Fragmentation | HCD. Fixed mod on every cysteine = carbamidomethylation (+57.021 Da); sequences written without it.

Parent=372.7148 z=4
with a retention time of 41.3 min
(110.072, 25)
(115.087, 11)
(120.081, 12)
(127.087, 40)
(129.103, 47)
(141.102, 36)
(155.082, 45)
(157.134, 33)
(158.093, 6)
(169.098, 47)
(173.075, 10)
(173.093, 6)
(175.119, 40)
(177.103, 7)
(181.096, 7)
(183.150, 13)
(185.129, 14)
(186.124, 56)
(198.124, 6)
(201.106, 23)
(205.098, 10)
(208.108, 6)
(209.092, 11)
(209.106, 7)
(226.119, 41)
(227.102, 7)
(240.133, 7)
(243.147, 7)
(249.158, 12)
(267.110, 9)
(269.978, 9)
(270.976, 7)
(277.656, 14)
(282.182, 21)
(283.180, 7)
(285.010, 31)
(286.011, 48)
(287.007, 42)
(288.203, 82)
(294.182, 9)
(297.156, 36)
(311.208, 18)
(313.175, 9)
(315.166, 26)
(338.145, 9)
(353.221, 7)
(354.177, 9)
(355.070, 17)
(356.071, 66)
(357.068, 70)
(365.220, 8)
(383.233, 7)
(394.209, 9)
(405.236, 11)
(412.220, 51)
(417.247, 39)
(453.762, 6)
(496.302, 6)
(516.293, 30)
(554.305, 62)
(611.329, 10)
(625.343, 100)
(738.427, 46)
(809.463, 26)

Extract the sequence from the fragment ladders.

The neutral mass is 1486.830 Da for the 4+ precursor at m/z 372.7148.

y series, read from the C-terminus, beginning at water plus a proton (19.018):
y1 175.119: +156.101 = R
y2 288.203: +113.084 = L/I
y3 417.247: +129.044 = E
y4 554.305: +137.058 = H
y5 625.343: +71.038 = A
y6 738.427: +113.084 = L/I
y7 809.463: +71.036 = A
Delta (MH+ - last y): 678.37 = a stretch that the mass alone does not identify

b series, N-terminal residue first, counted from a proton (1.007):
b2 186.124: +185.117 = a gap that may be G + K (this step gives no order)
b3 315.166: +129.042 = E
b4 412.220: +97.054 = P

b 412.220 plus y 809.463 differs from the neutral mass plus two protons by 267.16 = a stretch that the mass alone does not identify

Sequence with mass gaps: [185.117 Da]EP[267.16 Da]ALAHELR. L = Leu or Ile.

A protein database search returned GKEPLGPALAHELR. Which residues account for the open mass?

- GK: calculated 185.116, observed 185.117
- LGP: calculated 267.158, observed 267.16
The whole peptide comes to 1486.826 Da, against 1486.830 measured.

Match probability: 99%
Peak labels:
y_1+	175.119
y_2+	288.203
y_3+	417.247
y_4+	554.305
y_4++	277.656
y_5+	625.343
y_5++	313.175
y_6+	738.427
y_7+	809.463
y_7++	405.236
y_8++	453.762
b_2+	186.124
b_3+	315.166
b_4+	412.220
y_1-NH3+	158.093
b_2-NH3+	169.098
b_3-H2O+	297.156
b_4-H2O+	394.209
int. GP-CO	127.087
int. GP	155.082
int. AL-CO	157.134
int. AL	185.129
int. EP-H2O	209.092
int. AH	209.106
int. GPA	226.119
int. EP	227.102
int. HE	267.110
int. PAL	282.182
int. AHE	338.145
int. PALA	353.221
int. PLGP	365.220
immonium H	110.072